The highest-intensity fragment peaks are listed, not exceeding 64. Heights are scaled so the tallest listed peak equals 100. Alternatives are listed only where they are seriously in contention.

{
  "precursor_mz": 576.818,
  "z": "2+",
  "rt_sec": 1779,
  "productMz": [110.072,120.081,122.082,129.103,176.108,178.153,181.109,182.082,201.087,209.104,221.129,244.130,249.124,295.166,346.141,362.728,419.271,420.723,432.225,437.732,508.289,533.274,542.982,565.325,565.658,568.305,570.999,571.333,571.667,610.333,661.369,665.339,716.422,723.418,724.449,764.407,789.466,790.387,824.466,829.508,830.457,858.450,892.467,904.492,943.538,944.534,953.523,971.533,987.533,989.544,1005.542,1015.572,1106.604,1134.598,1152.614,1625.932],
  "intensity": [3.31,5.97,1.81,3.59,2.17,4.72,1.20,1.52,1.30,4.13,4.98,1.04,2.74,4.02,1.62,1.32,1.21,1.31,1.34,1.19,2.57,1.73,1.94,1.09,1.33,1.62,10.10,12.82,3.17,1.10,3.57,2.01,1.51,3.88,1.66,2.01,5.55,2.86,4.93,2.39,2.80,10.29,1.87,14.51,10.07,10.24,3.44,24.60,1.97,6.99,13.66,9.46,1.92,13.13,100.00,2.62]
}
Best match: HADLHRLKY - 90%
Modifications: none | Elemental formula: C52H81N17O13 | Calculated mass: 1151.6200 Da | Share of listed intensity explained: 11% | Backbone bonds with an ion: 5 of 8 | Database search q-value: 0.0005 | Protein: Ectonucleoside triphosphate diphosphohydrolase 4 (ENTPD4, Q9Y227) | Residues: 480-488 | Order taken from the database: H5-K8
Marked peaks: imm H = 110.072, a2 = 181.109, y1 = 182.082, b2 = 209.104, y8^2 = 508.289, prec-17^2 = 568.305, y5 = 716.422, y6 = 829.508, y7 = 944.534, y8 = 1015.572
Another precursor seems to contribute: FTDKKTHLY, 2+, precursor 576.81. Ions: b2 = 249.124, y2 = 295.166, y3 = 432.225, y4 = 533.274, y5 = 661.369, y6 = 789.466, b7 = 858.450, y7 = 904.492, b8 = 971.533, y8 = 1005.542

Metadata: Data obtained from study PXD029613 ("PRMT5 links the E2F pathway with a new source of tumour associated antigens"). The sample was sourced from Homo sapiens. Experimental condition: strain: HCT116; material: colon cancer cells. Which protease was used? None; the peptides were measured undigested. MS used: Orbitrap Fusion Lumos.